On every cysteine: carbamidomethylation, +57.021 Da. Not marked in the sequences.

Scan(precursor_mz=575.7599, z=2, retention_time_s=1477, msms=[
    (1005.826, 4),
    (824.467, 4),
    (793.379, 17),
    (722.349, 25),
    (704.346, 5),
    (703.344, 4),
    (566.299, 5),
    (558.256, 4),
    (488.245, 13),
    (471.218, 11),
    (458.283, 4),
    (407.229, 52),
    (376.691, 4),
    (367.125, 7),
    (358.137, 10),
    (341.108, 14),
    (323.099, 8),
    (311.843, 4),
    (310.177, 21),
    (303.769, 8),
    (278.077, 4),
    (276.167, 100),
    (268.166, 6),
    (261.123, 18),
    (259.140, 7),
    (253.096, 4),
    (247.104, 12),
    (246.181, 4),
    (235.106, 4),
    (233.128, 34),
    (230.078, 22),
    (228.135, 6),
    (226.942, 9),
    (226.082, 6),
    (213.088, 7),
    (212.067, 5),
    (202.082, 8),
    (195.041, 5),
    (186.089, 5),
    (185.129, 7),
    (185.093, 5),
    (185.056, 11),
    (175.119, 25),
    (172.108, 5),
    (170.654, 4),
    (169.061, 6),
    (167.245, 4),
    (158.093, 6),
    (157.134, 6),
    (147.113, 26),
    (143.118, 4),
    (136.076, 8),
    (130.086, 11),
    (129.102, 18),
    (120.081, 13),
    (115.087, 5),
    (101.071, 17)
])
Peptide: DNQAFSPDTR
ID confidence: 99%
Alternatives: -
Theoretical neutral mass: 1149.5051 Da | Matched intensity: 47% | Bond coverage: 6 of 9 | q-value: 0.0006
Interpreted peaks:
101.071 Imm-Q
120.081 Imm-F
158.093 y1-NH3
175.119 y1
185.093 internal SP
202.082 a2
212.067 b2-H2O
213.088 internal PD
230.078 b2
235.106 internal FS
259.140 y2-NH3
276.167 y2
341.108 b3-NH3
358.137 b3
471.218 y4-NH3
488.245 y4
558.256 y5-NH3
704.346 y6-H2O
722.349 y6
793.379 y7

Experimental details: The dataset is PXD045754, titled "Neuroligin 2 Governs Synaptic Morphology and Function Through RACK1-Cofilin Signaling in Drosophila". The sample is from Drosophila melanogaster. Sample conditions: extract: affinity pull-down. Cleavage enzyme: trypsin. Fragmentation by HCD; spectra measured on Q Exactive.